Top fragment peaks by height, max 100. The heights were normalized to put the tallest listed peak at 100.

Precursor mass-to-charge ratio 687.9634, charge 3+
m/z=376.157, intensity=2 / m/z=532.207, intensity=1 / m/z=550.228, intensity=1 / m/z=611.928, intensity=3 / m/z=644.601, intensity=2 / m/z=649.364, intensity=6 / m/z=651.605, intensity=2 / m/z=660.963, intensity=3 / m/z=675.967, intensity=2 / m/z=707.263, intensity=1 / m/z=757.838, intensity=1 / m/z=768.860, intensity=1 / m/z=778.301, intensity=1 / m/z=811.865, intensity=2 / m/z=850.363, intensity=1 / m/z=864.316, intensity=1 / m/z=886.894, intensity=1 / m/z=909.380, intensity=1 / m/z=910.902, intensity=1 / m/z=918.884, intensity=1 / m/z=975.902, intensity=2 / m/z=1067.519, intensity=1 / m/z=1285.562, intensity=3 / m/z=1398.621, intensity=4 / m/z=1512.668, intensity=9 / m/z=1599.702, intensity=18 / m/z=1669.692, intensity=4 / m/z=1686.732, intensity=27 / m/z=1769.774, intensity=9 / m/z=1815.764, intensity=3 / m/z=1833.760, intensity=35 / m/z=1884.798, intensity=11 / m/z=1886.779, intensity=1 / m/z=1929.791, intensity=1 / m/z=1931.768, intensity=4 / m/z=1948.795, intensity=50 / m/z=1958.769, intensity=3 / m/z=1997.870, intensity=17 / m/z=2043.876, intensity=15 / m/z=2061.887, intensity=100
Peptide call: IDM(ox)SSNNGC(cam)M(ox)RDPTLYR (prob. 99%)
Chemical formula: C81H132N26O31S3
Calculated monoisotopic mass: 2060.8714 Da
Intensity explained: 83%
Source protein: Bifunctional glutamate/proline--tRNA ligase (Eprs1, Q8CGC7)
Measured neutral mass: 2060.868 Da
Matched peaks: 376.157 = b3 | 532.207 = b5-H2O | 550.228 = b5 | 611.928 = y15+++ | 649.364 = y5 | 707.263 = b12++ | 778.301 = b7 | 1067.519 = y8 | 1398.621 = y11 | 1512.668 = y12 | 1599.702 = y13 | 1669.692 = y14-NH3 | 1686.732 = y14 | 1769.774 = y15-CH4SO | 1815.764 = y15-H2O | 1833.760 = y15 | 1884.798 = y16-CH4SO | 1931.768 = y16-NH3 | 1948.795 = y16 | 2061.887 = precursor

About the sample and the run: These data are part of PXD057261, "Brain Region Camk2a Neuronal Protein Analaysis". The specimen is from Mus musculus. Proteolysis: trypsin. Instrument: timsTOF Pro.